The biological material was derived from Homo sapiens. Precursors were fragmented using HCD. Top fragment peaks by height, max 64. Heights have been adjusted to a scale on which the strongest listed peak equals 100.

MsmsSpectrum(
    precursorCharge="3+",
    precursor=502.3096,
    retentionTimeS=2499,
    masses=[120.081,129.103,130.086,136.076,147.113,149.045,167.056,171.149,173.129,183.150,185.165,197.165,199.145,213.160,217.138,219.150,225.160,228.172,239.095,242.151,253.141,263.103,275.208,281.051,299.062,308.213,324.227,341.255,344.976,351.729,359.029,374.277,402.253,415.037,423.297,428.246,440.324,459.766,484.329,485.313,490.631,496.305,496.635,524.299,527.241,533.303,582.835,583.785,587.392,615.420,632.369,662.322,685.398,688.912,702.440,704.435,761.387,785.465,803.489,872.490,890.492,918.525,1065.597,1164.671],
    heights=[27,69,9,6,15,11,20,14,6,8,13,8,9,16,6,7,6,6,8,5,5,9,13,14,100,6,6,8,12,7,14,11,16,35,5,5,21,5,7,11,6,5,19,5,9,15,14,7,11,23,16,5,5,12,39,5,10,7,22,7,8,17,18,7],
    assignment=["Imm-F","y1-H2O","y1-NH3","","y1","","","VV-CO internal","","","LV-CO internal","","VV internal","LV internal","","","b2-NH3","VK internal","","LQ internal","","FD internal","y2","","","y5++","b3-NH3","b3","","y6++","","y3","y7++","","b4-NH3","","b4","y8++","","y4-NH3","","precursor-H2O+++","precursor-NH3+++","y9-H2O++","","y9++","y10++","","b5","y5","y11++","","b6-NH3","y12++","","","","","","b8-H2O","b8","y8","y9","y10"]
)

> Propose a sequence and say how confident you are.
KLVVFDTSLQVKK (secure, 99%)

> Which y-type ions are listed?
y1, y2, y3, y5, y6, y7, y8, y9, y10, y11 and y12.

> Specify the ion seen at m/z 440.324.
Ion b4 is the peak at m/z 440.324: the first 4 residues (KLVV), charge 1+.